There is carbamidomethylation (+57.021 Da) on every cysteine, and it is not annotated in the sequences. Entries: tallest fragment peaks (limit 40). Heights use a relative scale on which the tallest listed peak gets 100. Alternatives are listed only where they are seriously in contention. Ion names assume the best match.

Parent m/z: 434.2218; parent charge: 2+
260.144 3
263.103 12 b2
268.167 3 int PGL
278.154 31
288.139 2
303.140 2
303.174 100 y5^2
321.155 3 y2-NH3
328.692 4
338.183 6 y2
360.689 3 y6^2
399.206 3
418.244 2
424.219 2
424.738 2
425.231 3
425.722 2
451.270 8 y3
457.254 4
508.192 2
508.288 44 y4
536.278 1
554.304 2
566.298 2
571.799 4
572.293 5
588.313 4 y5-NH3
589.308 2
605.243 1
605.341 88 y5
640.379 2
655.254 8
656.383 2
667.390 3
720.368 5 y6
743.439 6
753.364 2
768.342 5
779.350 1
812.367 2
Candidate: FDPGLYR
Estimated confidence: 0.99
Modifications: none | Chemical formula: C41H58N10O11 | Calculated mass: 866.4287 Da | Organism: Myxococcus xanthus | Precursor neutral mass: 866.429 Da | Peptide ends: one end was not made by the enzyme | Residues the ladder does not order: Y6-R7

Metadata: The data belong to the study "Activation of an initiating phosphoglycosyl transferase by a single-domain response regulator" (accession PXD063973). In terms of species, the sample is from Myxococcus xanthus DK 1622. Recorded for this sample: strain: DK1622 background; material: cells. Protease for the digest: trypsin. Acquisition: HCD on Orbitrap Exploris 480.